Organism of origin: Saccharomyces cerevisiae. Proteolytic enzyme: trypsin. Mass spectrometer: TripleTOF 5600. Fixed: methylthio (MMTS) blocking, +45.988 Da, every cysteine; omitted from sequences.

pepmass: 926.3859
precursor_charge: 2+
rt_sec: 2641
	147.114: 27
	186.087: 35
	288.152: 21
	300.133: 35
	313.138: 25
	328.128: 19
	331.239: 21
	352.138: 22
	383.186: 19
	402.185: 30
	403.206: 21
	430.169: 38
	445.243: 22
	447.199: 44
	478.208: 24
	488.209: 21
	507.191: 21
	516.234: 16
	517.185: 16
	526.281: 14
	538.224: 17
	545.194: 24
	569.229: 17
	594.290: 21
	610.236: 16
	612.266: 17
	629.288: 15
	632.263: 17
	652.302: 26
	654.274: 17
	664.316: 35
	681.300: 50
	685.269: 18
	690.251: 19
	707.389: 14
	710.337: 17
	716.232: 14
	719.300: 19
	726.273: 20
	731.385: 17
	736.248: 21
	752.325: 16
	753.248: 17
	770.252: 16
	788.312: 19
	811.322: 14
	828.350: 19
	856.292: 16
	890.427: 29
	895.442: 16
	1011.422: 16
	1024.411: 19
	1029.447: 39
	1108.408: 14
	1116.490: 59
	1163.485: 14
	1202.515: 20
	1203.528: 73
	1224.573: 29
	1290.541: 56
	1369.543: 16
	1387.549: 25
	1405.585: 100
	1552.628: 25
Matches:
  GGANFDSSSSNFSCNALK (confidence 99%)
Mods: only the fixed ones; Elemental formula: C75H114N22O29S2; Calculated monoisotopic mass: 1850.7563 Da; Precursor error: +0.5 ppm; Matched intensity: 43%; Cleavages seen: 11 of 17; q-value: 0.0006
Labelled peaks:
147.114: y1
331.239: y3
681.300: y6
1029.447: y9
1116.490: y10
1203.528: y11
1290.541: y12
1405.585: y13
1552.628: y14
186.087: b3
300.133: b4
447.199: b5
1024.411: b11
1011.422: y9-H2O
1387.549: y13-H2O
430.169: b5-NH3
545.194: b6-NH3